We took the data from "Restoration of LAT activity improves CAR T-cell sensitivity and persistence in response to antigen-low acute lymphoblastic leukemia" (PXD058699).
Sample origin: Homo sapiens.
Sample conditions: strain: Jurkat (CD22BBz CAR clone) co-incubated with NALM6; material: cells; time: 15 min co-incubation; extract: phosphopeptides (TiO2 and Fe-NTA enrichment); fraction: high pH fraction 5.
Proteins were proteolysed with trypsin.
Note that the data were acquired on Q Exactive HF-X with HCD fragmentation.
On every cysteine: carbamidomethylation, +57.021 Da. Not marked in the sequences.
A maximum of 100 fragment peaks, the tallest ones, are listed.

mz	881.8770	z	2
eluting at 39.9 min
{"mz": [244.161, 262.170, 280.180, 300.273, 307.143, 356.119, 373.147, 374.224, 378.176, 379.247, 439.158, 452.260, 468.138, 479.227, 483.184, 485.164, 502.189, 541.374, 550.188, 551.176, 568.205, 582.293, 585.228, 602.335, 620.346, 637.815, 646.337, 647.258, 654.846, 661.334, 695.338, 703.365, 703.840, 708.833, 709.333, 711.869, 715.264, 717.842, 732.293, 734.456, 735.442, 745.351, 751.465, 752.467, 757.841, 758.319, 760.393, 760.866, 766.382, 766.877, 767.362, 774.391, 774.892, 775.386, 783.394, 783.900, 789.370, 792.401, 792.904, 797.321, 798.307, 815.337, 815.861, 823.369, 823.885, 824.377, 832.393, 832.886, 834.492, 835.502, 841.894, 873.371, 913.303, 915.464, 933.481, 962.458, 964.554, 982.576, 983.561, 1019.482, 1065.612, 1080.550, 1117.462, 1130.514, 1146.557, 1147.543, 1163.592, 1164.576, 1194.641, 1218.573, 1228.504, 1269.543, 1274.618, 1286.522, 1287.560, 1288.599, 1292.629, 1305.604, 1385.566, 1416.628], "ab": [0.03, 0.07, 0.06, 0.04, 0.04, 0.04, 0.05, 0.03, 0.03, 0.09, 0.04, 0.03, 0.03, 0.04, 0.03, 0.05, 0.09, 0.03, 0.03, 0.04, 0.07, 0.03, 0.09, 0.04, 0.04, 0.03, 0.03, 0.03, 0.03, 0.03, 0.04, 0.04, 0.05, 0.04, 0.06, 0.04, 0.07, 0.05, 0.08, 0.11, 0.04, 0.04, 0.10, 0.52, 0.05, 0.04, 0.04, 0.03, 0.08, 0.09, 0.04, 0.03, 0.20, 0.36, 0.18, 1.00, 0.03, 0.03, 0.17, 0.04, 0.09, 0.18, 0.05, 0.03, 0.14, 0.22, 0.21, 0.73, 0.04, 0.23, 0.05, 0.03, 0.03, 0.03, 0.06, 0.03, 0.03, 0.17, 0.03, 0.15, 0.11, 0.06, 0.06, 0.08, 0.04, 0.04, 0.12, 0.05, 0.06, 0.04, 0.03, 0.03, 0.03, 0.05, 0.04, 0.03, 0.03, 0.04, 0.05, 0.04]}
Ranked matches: {"SGNNET[Phospho]FT[Phospho]PNR[Label:13C(6)]VEK[Label:2H(4)]": "99%"}
Chemical formula: C60[13C]6H103[2H]4N21O31P2
Theoretical neutral mass: 1761.7369 Da
Backbone bonds with an ion: 8 of 13
From protein: Mis18-binding protein 1 (MIS18BP1, Q6P0N0)
Residues: 142-155
Observed mass: 1761.739 Da
Residues the ladder does not order: S1-N4, P9-N10, E13-K14
Labelled peaks: 832.886 precursor-H3PO4 2+ | 752.467 y6 | 835.502 y7-H3PO4 | 982.576 y8-H3PO4 | 1163.592 y9-H3PO4 | 734.456 y6-H2O | 585.228 b6-H3PO4 | 379.247 y3 | 502.189 b5 | 732.293 b7-H3PO4 | 262.170 y2-H2O | 1080.550 y8 | 933.481 y7 | 280.180 y2 | 373.147 b4 | 485.164 b5-NH3 | 1286.522 b11-H3PO4 | 703.840 y11-H3PO4 2+ | 735.442 y6-NH3 | 356.119 b4-NH3 | 602.335 int. PNR[Label:13C(6)]VE | 913.303 b8-H3PO4 | 541.374 y4 | 1292.629 y10-H3PO4 | 760.866 y12-H3PO4 2+ | 873.371 precursor-NH3 2+ | 789.370 y13-H3PO4 2+ | 915.464 y7-H2O | 582.293 y9-H3PO4 2+ | 374.224 int. PNR[Label:13C(6)]